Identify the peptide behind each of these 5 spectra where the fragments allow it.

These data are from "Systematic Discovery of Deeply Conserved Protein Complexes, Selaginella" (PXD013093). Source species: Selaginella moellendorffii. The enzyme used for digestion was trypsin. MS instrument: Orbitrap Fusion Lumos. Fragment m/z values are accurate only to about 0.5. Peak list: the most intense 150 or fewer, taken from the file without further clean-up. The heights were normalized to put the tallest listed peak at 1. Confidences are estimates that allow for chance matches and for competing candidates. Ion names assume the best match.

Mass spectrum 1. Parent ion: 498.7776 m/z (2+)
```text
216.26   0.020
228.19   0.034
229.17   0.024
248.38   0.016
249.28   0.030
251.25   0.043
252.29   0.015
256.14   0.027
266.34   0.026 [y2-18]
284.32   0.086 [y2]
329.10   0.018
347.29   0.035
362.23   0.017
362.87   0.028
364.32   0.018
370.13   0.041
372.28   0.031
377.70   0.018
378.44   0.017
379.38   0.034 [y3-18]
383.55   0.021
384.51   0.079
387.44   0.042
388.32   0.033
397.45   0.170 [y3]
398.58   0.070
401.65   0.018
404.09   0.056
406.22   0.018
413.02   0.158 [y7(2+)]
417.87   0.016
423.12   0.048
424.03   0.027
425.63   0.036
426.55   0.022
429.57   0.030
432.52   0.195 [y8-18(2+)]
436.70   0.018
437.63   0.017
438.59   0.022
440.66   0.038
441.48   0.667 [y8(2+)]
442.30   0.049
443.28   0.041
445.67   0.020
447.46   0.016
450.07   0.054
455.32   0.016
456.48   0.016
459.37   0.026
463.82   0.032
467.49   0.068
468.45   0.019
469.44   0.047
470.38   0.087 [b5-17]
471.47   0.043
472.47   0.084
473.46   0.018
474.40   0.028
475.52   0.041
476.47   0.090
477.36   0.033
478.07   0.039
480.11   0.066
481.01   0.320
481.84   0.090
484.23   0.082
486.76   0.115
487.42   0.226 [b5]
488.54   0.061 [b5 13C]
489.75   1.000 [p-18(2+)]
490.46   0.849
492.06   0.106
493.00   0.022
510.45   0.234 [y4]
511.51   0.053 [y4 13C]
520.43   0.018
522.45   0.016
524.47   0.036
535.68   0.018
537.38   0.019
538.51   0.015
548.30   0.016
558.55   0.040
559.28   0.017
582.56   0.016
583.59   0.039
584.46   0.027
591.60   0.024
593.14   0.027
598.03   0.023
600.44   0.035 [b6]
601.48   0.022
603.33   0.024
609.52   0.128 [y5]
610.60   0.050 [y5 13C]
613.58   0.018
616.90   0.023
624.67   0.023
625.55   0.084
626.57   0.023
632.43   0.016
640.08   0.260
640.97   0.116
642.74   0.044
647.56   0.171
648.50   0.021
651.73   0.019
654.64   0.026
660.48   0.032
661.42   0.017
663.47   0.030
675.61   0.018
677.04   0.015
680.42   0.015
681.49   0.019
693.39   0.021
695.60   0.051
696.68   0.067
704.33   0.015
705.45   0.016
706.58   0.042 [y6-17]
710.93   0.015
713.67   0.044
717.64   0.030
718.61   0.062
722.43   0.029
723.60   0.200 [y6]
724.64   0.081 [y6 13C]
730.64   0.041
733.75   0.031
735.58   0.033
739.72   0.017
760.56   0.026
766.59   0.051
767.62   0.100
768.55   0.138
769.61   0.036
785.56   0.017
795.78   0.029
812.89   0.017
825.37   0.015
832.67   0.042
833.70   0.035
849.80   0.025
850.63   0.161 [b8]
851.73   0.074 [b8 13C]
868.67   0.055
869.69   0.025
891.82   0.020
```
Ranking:
1. DGTNVILHK, probability 0.99
Modifications: none | Theoretical neutral mass: 995.5400 Da | Backbone bonds with an ion: 8 of 8 | Taxon: Selaginella moellendorffii

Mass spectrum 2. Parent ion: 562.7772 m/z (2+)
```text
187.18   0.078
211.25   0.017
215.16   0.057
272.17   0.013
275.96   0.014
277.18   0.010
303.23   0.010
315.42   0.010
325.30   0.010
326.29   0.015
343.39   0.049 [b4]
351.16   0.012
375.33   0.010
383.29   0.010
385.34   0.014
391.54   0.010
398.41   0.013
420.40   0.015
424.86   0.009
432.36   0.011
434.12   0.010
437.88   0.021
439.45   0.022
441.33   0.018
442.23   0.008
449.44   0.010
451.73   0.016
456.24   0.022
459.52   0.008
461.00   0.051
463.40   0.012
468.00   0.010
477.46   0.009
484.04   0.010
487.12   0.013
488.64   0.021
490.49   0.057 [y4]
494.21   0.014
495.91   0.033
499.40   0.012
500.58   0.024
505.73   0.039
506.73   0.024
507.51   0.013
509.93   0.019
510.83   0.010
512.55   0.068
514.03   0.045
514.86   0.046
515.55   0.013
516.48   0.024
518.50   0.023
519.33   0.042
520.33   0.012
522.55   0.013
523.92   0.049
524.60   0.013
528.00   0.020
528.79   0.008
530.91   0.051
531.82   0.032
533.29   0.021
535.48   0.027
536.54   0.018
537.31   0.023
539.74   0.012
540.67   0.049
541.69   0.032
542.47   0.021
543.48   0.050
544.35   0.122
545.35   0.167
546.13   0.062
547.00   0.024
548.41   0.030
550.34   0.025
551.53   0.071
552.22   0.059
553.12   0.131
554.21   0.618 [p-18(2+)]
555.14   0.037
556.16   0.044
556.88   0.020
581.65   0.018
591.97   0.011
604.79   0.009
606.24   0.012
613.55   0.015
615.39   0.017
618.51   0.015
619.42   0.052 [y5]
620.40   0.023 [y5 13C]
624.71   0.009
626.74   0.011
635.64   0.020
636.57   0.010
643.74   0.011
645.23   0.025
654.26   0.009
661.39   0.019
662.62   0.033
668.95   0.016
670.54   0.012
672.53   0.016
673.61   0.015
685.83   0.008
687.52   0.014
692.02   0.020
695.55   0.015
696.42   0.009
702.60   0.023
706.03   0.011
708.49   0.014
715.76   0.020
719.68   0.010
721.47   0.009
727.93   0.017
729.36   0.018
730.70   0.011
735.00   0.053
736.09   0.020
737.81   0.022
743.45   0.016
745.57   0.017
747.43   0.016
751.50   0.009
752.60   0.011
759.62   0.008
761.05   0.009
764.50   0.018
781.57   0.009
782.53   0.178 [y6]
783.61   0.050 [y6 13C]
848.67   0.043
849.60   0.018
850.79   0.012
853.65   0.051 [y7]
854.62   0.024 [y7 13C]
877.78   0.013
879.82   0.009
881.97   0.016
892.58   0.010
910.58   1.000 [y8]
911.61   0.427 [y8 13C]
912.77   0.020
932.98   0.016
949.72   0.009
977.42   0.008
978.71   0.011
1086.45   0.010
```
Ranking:
1. TLGAYEDVEK, probability 0.99
Modifications: none | Theoretical neutral mass: 1123.5397 Da | Backbone bonds with an ion: 5 of 9

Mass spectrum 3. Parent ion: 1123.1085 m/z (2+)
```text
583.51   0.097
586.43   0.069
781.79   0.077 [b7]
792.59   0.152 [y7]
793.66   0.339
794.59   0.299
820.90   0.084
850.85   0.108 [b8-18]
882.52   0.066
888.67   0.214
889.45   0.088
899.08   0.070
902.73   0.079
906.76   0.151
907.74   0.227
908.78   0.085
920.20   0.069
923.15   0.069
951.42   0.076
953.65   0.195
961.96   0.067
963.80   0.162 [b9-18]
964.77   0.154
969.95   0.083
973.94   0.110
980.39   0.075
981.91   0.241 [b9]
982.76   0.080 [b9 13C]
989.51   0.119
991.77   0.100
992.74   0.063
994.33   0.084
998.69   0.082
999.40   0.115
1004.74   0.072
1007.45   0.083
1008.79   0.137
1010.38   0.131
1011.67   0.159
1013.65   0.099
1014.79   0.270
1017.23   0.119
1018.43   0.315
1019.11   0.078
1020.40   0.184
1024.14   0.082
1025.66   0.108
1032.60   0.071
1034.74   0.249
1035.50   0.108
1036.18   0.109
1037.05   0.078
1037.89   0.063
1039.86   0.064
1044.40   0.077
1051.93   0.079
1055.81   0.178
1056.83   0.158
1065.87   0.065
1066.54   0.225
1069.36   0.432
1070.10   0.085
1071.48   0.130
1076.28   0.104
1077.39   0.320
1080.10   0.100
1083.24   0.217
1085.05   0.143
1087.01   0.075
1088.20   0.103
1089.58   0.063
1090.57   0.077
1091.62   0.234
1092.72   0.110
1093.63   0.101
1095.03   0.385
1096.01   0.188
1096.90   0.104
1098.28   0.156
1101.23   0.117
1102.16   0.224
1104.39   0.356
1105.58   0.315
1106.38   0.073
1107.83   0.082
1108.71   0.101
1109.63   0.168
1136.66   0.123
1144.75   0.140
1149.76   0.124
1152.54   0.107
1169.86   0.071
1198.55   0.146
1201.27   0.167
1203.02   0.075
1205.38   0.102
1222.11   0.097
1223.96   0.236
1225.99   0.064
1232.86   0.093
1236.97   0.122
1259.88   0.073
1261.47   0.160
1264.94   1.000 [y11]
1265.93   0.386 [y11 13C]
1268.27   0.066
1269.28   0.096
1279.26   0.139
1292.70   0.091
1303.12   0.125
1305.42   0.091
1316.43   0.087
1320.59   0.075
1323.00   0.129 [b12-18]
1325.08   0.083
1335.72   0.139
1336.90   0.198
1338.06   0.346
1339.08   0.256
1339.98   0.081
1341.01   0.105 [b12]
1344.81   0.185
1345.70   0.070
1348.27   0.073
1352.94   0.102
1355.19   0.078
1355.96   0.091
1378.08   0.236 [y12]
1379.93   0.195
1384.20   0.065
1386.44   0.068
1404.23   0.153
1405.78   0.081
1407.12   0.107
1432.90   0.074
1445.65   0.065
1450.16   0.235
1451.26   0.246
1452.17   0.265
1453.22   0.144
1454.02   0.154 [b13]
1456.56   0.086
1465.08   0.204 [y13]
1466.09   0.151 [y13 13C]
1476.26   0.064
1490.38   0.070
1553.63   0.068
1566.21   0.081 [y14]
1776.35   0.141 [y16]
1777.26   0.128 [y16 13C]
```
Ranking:
1. VLQEPLTSLPDFISTLSQTR, probability 0.90
Modifications: none | Theoretical neutral mass: 2244.2002 Da | Backbone bonds with an ion: 7 of 19

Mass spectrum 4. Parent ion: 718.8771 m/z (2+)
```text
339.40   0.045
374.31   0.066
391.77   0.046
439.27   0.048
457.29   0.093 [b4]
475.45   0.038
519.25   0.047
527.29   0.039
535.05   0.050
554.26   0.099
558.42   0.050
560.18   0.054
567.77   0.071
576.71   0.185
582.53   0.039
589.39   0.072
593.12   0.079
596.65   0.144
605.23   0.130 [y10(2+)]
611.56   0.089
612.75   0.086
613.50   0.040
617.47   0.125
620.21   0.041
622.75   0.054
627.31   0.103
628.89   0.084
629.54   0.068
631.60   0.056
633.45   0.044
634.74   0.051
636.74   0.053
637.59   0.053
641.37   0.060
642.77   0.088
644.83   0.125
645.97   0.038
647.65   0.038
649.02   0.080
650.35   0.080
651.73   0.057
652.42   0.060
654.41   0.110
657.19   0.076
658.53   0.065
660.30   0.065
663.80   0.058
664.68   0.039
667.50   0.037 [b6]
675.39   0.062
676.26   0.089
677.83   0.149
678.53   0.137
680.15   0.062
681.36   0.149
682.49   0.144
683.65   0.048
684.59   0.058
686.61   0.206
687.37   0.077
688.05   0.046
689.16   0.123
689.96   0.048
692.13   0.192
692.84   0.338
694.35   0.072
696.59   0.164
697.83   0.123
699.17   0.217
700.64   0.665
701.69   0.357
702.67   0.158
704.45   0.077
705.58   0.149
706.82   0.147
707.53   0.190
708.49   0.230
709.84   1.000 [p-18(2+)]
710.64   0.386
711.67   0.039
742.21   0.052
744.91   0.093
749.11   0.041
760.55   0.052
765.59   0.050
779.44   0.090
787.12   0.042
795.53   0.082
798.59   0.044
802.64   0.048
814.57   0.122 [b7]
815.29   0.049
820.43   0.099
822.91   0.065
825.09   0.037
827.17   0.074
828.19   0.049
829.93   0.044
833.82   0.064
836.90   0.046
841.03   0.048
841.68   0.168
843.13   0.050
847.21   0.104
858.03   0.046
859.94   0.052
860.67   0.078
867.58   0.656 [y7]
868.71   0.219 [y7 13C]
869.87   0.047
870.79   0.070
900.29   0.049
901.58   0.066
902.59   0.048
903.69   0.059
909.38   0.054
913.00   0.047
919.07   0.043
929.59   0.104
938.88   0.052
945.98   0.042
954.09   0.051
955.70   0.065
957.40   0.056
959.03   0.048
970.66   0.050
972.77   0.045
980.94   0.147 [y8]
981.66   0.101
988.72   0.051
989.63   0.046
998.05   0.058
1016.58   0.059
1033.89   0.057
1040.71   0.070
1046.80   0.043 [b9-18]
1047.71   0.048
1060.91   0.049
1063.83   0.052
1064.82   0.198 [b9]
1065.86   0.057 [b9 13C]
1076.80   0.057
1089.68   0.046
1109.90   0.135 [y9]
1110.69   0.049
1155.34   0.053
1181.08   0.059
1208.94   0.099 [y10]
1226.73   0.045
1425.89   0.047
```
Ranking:
1. EVVELPM(ox)LHPEK, probability 0.98
Modifications: oxidation on M7 | Theoretical neutral mass: 1435.7381 Da | Backbone bonds with an ion: 7 of 11

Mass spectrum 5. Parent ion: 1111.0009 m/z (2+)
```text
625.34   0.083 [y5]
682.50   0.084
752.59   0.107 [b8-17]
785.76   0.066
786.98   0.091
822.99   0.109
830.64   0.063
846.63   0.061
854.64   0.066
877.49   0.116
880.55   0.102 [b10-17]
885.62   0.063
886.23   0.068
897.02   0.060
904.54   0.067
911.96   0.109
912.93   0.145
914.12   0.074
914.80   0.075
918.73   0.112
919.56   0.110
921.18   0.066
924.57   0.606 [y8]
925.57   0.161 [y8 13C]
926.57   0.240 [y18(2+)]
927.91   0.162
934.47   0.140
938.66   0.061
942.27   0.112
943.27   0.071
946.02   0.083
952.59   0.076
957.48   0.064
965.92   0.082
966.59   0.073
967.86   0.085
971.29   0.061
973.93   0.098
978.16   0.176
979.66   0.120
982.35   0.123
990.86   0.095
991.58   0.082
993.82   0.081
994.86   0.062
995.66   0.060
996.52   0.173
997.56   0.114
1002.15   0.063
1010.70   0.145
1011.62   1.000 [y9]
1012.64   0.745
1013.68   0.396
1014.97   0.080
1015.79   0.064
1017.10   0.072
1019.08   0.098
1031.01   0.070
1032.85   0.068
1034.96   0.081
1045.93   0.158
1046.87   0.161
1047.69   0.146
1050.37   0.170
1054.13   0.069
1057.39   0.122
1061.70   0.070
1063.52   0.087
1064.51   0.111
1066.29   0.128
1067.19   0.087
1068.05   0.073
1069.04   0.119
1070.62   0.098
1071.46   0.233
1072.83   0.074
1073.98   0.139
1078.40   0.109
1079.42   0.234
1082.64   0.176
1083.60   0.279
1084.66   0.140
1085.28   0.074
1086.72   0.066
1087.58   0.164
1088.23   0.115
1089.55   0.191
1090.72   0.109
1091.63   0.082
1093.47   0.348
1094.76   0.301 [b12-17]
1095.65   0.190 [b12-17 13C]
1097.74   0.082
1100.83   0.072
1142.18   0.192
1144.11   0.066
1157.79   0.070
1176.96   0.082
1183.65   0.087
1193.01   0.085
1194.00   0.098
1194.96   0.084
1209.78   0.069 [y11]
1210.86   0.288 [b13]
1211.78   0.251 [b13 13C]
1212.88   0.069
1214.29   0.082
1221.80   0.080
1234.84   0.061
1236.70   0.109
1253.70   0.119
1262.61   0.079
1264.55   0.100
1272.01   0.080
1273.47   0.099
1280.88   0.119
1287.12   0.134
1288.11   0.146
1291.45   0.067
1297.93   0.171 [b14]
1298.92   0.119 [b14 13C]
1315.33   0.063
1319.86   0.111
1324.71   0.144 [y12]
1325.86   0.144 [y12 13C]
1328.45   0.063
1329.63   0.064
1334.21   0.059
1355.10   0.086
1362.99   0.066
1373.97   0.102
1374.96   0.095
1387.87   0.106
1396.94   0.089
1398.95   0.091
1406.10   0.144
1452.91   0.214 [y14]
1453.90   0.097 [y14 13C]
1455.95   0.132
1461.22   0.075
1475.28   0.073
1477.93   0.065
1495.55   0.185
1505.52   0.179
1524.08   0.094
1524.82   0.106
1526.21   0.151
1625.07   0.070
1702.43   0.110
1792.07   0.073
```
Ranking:
1. QAVAQAEAGADVVSPSDMM(ox)DGR, probability 0.45
2. QAVAQAEAGADVVSPSDM(ox)MDGR, probability 0.45
Taxon: Selaginella moellendorffii